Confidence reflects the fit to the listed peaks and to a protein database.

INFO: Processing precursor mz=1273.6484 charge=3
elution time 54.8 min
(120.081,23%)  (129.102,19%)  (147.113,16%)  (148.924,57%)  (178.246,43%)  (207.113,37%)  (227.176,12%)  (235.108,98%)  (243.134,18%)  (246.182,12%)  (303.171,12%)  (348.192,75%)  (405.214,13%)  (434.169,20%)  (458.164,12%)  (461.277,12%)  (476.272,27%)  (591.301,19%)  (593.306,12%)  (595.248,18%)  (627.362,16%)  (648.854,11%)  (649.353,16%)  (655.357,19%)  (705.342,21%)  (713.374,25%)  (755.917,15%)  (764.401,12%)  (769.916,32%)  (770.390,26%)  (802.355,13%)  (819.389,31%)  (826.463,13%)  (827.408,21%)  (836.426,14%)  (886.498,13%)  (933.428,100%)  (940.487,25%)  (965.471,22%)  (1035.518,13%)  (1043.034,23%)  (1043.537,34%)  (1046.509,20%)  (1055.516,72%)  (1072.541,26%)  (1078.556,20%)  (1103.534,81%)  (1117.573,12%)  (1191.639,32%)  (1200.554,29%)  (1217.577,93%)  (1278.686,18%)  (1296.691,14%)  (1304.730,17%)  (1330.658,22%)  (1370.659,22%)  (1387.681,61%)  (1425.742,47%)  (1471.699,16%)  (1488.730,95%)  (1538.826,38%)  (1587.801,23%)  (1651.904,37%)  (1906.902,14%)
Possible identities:
- AYIIGHDGLDKLEILFNGDFVTGINGINNNDTEVK - almost certain, 99%
Formula: C170H264N44O56; Precursor mass error: +1.9 ppm; Matched intensity: 82%; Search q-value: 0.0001; Order not shown by the fragments: A1-Y2, G5-H6, K11-L12, F16-N17, G18-D19, T32-E33
Ions assigned: 933.428 y8 | 235.108 b2 | 1488.730 y14 | 1217.577 y11 | 1103.534 y10 | 348.192 b3 | 1055.516 b10 | 1387.681 y13 | 1425.742 b13 | 1538.826 b14 | 1651.904 b15 | 207.113 a2 | 1043.537 b19++ M+1 | 769.916 b14++ | 819.389 y7 | 1200.554 y11-NH3 | 476.272 y4 | 770.390 b7 | 713.374 b13++ | 940.487 b9 | 120.081 imm. F | 1587.801 y15 | 1043.034 b19++ | 1370.659 y13-NH3 | 1330.658 y12 | 705.342 y6 | 827.408 b8 | 434.169 internal-FNGD | 1046.509 y9 | 655.357 b6 | 129.102 y1-H2O | 591.301 y5 | 1278.686 b12-H2O | 243.134 internal-LE | 649.353 b12++ M+1 | 627.362 a6 | 147.113 y1 | 1471.699 y14-NH3 | 1296.691 b12 | 1906.902 y18 | 405.214 internal-FVTG | 826.463 b15++ | 802.355 y7-NH3 | 458.164 internal-NNND | 246.182 y2 | 461.277 b4 | 227.176 internal-II | 648.854 b12++

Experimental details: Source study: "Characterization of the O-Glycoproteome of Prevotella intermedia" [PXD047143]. The analysed material came from Prevotella intermedia ATCC 25611 = DSM 20706. Recorded for this sample: strain: ATCC 25611. Protein digestion was performed with trypsin. The instrument in this experiment was Orbitrap Fusion Lumos.